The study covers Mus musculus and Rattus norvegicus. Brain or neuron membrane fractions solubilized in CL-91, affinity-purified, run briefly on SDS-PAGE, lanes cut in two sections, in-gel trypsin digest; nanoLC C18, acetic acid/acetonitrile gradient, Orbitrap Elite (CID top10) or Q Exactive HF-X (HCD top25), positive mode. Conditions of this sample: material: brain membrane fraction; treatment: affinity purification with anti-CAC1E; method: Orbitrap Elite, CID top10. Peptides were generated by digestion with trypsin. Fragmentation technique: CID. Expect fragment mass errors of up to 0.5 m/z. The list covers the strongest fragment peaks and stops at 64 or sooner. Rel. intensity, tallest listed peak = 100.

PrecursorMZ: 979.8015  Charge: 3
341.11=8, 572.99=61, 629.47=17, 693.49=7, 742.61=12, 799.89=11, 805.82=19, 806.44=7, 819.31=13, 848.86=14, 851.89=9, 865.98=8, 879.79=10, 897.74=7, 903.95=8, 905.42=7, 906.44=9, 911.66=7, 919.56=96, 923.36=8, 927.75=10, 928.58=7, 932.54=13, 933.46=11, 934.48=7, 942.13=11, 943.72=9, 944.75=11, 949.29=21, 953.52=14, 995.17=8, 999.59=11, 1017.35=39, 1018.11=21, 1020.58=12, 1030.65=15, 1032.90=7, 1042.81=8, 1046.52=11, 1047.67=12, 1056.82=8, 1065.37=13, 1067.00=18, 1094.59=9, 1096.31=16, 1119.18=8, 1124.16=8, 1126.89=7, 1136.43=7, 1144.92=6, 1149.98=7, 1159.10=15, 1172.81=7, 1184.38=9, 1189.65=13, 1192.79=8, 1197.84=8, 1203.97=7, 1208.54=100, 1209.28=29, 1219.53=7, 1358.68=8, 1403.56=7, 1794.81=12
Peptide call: [-17.0265]-QAPDQPWVFQC[+57.0215]NPLEPDIFFVNHR
Confidence in the match: 0.99
Mods: cyclisation to pyroglutamate on the N-terminus and carbamidomethylation on C11 | Molecular formula: C136H189N35O37S | Calculated monoisotopic mass: 2936.3704 Da | Explained intensity: 52% | Bond coverage: 12 of 23 | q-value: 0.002 | Order not shown by the fragments: Q1-A2, P3-D4, P6-W7, C11-N12, P13-E15, F19-R24
Peak annotations:
- y9^2, 572.99
- y15^3, 629.47
- y12^2, 742.61
- y13^2 or y19-H2O^3, 799.89
- y19^3, 805.82
- b7, 806.44
- y6, 819.31
- y20^3, 848.86
- y14^2, 879.79
- b15^2, 897.74
- b8, 905.42
- y22^3, 919.56
- y7, 932.54
- y15^2, 943.72
- y16^2, 1017.35
- y8-NH3, 1030.65
- y8, 1047.67
- y17^2, 1067.00
- y19^2, 1208.54